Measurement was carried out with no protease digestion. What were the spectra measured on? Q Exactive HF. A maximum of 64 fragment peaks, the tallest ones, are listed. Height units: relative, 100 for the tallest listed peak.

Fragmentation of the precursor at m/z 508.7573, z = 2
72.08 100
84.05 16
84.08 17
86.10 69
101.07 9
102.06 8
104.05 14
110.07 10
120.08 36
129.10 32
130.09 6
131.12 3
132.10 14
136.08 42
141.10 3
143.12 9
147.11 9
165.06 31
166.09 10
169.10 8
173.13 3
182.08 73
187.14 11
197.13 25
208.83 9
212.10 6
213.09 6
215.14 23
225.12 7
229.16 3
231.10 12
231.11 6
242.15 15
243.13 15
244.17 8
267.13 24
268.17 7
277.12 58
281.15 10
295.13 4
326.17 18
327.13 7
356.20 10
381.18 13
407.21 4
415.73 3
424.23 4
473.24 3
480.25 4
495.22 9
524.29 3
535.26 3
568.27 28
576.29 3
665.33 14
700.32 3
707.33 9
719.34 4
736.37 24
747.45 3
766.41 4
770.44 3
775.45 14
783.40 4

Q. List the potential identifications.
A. IQNPDPAVY
Match confidence: 99%
Runners-up: none

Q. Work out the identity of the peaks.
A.
- y1, 182.08
- y2, 281.15
- b2, 242.15
- b3, 356.20
- b5, 568.27
- b6, 665.33
- b7, 736.37
- b2-NH3, 225.12
- b7-NH3, 719.34
- int(PA-CO), 141.10
- int(PA), 169.10
- int(NP), 212.10
- int(PD), 213.09
- int(PAV), 268.17
- int(NPD), 327.13
- int(PDPA), 381.18
- int(PDPAV), 480.25
- immonium V, 72.08
- immonium Q-NH3, 84.05
- immonium L/I, 86.10
- immonium Q, 101.07
- immonium Y, 136.08

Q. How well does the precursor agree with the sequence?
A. That is an error of +2.5 ppm, since the calculated m/z is 508.7560.